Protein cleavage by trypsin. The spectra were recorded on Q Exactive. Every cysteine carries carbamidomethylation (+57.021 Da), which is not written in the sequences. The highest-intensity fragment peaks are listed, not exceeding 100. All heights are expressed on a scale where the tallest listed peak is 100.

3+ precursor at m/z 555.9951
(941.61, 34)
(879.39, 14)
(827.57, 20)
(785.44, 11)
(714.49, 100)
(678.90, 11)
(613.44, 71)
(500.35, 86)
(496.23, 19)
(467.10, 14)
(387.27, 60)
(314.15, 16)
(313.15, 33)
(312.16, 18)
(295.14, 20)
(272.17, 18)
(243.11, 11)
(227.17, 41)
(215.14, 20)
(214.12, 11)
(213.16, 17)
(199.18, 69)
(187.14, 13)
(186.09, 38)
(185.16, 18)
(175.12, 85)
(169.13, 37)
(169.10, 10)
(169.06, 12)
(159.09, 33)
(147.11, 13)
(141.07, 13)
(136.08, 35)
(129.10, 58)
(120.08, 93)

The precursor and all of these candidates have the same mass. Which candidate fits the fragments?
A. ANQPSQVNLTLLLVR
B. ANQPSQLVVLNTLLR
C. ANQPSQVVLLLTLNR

A

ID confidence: 99%
Assignments: b2-NH3 at 169.06; y1 at 175.12; int LV-CO at 185.16; b2 at 186.09; int LT-CO at 187.14; int LL-CO at 199.18; int LV at 213.16; int VN at 214.12; int LT at 215.14; int LL at 227.17; int NQ at 243.11; int QPS-H2O at 295.14; int QPS at 313.15; b3 at 314.15; y3 at 387.27; y4 at 500.35; y5 at 613.44; y6 at 714.49; y7 at 827.57; y8 at 941.61